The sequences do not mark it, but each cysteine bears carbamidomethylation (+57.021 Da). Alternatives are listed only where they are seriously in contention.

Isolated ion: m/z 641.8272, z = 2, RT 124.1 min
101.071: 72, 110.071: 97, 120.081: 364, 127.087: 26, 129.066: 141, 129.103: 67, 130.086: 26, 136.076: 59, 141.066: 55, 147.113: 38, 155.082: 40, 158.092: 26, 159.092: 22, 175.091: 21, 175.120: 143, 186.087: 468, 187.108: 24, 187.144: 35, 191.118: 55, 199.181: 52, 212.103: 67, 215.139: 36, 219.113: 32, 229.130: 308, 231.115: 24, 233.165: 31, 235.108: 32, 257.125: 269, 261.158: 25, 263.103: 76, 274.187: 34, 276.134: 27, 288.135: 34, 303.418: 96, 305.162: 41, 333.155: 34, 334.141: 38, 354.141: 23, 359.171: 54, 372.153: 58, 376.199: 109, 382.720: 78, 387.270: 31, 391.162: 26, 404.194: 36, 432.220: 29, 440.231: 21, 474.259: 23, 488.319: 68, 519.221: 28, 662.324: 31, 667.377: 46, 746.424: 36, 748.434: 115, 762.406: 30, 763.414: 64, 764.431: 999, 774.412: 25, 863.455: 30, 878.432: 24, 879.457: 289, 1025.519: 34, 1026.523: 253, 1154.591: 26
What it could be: {"AGGAFDP[Oxidation]YTLVR": "toss-up"}
Measured neutral mass: 1281.640 Da
Ion assignments:
- 764.431: y6
- 186.087: b3
- 120.081: imm. F
- 229.130: a4
- 879.457: y7
- 257.125: b4
- 1026.523: y8
- 175.120: y1
- 129.066: b2
- 376.199: a5
- 382.720: y6^2+
- 263.103: int FD
- 101.071: a2
- 488.319: y4
- 136.076: imm. Y
- 191.118: int AF-CO
- 334.141: int AFD
- 404.194: b5
- 215.139: int TL
- 746.424: y6-H2O
- 187.144: int TL-CO
- 274.187: y2
- 333.155: int GGAF
- 219.113: int AF
- 235.108: int FD-CO
- 387.270: y3
- 519.221: b6
- 276.134: int GAF
- 1154.591: y10
- 158.092: a3
- 391.162: int GAFD
- 440.231: y7^2+

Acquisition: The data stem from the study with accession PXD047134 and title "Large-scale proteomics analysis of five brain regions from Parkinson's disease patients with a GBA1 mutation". Sample origin: Homo sapiens. Sample details: material: brain tissue; clinical group: idiopathic Parkinson's disease. For digestion, trypsin was used. Acquired on Q Exactive HF with HCD.